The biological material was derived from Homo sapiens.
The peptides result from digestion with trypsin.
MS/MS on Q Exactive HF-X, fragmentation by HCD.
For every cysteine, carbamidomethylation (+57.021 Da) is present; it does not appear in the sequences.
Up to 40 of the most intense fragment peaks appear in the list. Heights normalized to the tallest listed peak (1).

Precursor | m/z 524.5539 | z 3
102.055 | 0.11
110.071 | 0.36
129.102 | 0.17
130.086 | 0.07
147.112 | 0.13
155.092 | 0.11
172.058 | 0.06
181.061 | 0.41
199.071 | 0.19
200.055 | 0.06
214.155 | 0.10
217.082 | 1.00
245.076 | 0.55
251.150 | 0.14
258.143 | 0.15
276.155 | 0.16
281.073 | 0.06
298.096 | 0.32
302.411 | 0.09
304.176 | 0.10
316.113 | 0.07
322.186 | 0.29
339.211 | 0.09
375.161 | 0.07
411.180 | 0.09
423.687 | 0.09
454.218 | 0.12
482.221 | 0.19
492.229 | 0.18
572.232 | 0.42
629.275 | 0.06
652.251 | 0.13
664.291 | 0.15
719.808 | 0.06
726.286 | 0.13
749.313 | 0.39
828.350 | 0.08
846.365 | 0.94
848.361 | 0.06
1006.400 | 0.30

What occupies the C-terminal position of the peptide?
Lysine (K).

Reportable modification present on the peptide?
No.

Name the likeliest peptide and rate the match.
1. DEAIHCPPCSEEK (confident, 99%)

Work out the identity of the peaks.
  102.06 immonium E
  110.07 immonium H
  129.10 y1-H2O
  130.09 y1-NH3
  147.11 y1
  217.08 a2
  245.08 b2
  251.15 internal IH
  258.14 y2-H2O
  276.16 y2
  298.10 internal HC
  316.11 b3
  322.19 internal AIH
  375.16 y6^2+
  411.18 internal IHC
  423.69 y7^2+
  482.22 internal AIHC
  492.23 y4
  572.23 y9^2+
  664.29 y11^2+
  719.81 y12-H2O^2+
  726.29 b6
  749.31 y6
  828.35 y7-H2O
  846.37 y7
  1006.40 y8

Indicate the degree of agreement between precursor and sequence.
Compared with the calculated m/z (524.5537), the error amounts to +0.4 ppm.